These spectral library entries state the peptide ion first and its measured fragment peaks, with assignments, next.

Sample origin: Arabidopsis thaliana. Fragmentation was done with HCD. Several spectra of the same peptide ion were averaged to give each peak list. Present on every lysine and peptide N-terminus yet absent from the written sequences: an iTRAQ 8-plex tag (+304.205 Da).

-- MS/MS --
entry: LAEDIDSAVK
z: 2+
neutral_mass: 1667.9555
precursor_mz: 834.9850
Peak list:
x=106.678 y=17; x=109.482 y=36; x=139.086 y=21; x=141.093 y=34; x=141.298 y=12; x=141.324 y=14; x=141.346 y=31; x=141.372 y=18; x=143.100 y=22; x=145.100 y=18
x=145.109 y=17; x=147.110 y=15; x=163.111 y=14; x=171.081 y=15; x=184.617 y=37; x=184.653 y=14; x=201.183 y=100; x=203.182 y=77; x=205.190 y=23; x=219.195 y=34
x=223.199 y=23; x=225.528 y=17; x=251.282 y=27; x=251.342 y=12; x=304.225 y=13; x=305.212 y=15 intact tag; x=318.031 y=12; x=361.748 y=15; x=361.848 y=69; x=361.949 y=16
x=390.304 y=12; x=418.293 y=92 b1; x=451.314 y=37 y1; x=489.330 y=25 b2; x=509.297 y=14; x=565.385 y=31; x=618.372 y=16 b3; x=659.465 y=13; x=733.395 y=65 b4; x=961.498 y=13 b6
Confidence: 99%

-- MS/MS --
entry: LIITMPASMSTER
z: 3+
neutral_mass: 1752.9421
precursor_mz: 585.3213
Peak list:
x=104.052 y=23 imm(M); x=141.102 y=22 internal PA-CO; x=145.101 y=8; x=169.097 y=14 internal PA; x=171.024 y=12; x=175.118 y=31 y1; x=238.118 y=8 internal PAS-H2O; x=256.129 y=19 internal PAS; x=305.209 y=10 intact tag; x=390.298 y=11 a1
x=418.292 y=100 b1; x=492.240 y=7 y4; x=503.379 y=9 a2; x=531.376 y=56 b2; x=644.461 y=14 b3; x=710.311 y=17 y6; x=727.497 y=16 b4-H2O; x=781.350 y=16 y7; x=878.402 y=28 y8
Confidence: 99%

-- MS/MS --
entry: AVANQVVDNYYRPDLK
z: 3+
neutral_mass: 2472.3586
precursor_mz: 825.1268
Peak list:
x=109.477 y=9; x=109.509 y=15; x=136.075 y=16 imm(Y); x=141.077 y=12; x=141.093 y=11; x=141.102 y=14; x=143.100 y=12; x=143.117 y=10; x=145.100 y=19; x=147.109 y=10
x=159.103 y=9; x=161.111 y=9; x=163.111 y=12; x=184.230 y=8; x=184.264 y=16; x=201.183 y=97; x=203.183 y=36; x=205.190 y=17; x=219.194 y=29; x=221.193 y=15
x=243.108 y=13; x=250.804 y=9; x=304.224 y=15; x=305.209 y=13 intact tag; x=314.145 y=12 internal ANQ; x=361.157 y=26; x=376.246 y=100 b1; x=447.320 y=10 a2; x=451.314 y=12 y1; x=475.315 y=42 b2
x=546.352 y=15 b3; x=564.302 y=12; x=564.398 y=13 y2; x=575.357 y=10; x=660.390 y=12 b4; x=776.481 y=9 y4; x=788.453 y=17 b5; x=809.360 y=23; x=940.444 y=9; x=1068.541 y=8
Confidence: 99%